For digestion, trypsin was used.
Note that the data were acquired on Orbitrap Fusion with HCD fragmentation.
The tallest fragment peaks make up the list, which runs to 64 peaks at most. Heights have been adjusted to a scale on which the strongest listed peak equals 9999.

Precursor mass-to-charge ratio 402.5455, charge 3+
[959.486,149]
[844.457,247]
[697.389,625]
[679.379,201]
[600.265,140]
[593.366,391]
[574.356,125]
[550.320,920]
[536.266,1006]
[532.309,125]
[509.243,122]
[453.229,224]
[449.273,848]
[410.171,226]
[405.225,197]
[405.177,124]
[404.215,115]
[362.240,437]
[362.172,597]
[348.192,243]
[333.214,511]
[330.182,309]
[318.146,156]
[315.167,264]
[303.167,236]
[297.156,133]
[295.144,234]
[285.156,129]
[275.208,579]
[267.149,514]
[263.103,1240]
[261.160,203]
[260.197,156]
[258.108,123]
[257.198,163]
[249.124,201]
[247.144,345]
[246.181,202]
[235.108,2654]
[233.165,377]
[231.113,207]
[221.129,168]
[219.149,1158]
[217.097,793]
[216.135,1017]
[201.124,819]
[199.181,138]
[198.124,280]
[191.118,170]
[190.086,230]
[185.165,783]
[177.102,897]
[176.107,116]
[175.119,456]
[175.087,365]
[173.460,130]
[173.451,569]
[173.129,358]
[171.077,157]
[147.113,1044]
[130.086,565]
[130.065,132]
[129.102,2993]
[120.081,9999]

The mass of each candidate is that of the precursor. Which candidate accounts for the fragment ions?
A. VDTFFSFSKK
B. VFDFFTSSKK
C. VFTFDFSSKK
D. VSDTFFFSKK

VFDFFTSSKK, choice B.

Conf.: 99%
Explained peaks: F immonium at 120.081; y1-18 at 129.102; y1-17 at 130.086; y1 at 147.113; y4-18(2+) at 216.135; a2 at 219.149; int. FT-28 at 221.129; int. FT-18 at 231.113; int. FD-28 at 235.108; b2 at 247.144; int. FT at 249.124; y2-18 at 257.198; int. FD at 263.103; y5-17(2+) at 267.149; y2 at 275.208; int. SSK-18 at 285.156; int. FF at 295.144; int. SSK at 303.167; b3 at 362.172; y3 at 362.240; int. TSSK at 404.215; int. FDF at 410.171; y4 at 449.273; b4 at 509.243; y5-18 at 532.309; y5 at 550.320; y6-18 at 679.379; y6 at 697.389; y7 at 844.457; y8 at 959.486